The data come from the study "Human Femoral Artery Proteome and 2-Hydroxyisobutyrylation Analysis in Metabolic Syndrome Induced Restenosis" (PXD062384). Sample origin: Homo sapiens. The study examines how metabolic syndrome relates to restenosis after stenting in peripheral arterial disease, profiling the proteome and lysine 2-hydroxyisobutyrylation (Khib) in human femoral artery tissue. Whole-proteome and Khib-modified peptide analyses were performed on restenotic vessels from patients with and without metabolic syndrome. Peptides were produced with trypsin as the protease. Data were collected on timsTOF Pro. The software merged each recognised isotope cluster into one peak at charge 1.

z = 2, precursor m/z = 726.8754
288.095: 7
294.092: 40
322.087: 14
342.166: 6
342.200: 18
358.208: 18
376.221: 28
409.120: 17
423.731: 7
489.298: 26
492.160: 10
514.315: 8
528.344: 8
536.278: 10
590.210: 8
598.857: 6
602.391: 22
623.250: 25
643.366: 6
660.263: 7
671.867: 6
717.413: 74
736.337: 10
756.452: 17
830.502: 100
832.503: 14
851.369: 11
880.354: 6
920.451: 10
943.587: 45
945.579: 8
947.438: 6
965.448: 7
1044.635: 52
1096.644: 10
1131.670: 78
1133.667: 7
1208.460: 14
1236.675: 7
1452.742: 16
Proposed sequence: C(+119.00)VSTLLDLIQTK 0.85; alternatively anything else 0.15
Modifications: cysteinylation on C1
Calculated mass: 1451.7364 Da
Precursor error: -0.1 ppm
Intensity explained: 75%
Backbone bonds with an ion: 8 of 11
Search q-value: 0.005
Precursor neutral mass: 1451.736 Da
Residues whose order the peaks leave open: C1-V2, Q10-K12
Interpreted peaks:
y7: 830.502
y10: 1131.670
y6: 717.413
y9: 1044.635
y8: 943.587
a2: 294.092
y3: 376.221
y4: 489.298
b5: 623.250
y5: 602.391
y3-H2O: 358.208
b3: 409.120
precursor: 1452.742
b2: 322.087
b7: 851.369
b4-H2O: 492.160
b6: 736.337
y9-NH3++: 514.315